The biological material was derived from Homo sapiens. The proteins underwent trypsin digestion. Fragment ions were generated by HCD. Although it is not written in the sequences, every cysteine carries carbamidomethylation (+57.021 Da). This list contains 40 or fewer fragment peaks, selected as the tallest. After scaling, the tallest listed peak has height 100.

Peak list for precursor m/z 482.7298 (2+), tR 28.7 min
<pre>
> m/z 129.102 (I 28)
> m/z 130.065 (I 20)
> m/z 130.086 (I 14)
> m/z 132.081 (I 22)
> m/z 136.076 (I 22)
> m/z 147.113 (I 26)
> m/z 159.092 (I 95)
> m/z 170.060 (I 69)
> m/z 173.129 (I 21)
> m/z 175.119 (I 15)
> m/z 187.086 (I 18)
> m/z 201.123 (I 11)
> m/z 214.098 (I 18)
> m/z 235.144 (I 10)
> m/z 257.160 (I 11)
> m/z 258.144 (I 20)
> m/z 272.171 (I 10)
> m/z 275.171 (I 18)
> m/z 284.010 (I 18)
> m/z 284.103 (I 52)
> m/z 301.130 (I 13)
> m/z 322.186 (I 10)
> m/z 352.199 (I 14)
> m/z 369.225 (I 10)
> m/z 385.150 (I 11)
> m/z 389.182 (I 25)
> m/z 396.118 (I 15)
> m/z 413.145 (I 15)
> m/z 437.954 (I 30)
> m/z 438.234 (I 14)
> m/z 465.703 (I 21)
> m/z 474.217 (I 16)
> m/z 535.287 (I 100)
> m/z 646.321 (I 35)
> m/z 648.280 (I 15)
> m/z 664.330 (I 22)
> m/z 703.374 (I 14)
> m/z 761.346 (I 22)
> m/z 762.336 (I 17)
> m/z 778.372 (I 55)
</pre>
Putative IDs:
* WNEPYQK, 99%
PTMs: none
Precursor error: +0.0 ppm
Intensity explained: 61%
Bond coverage: 6 of 6
Source protein: Tubby-related protein 4 (TULP4, Q9NRJ4)
Order not shown by the fragments: none
Peak labels:
- y(1)-18, 129.102
- y(1)-17, 130.086
- imm Y, 136.076
- y(1), 147.113
- imm W, 159.092
- y(2)-18, 257.160
- y(2)-17, 258.144
- y(2), 275.171
- b(2)-17, 284.103
- b(2), 301.130
- internal PYQ, 389.182
- b(3)-17, 413.145
- y(3), 438.234
- prec-17^2, 474.217
- y(4), 535.287
- y(5)-18, 646.321
- y(5), 664.330
- y(6)-17, 761.346
- y(6), 778.372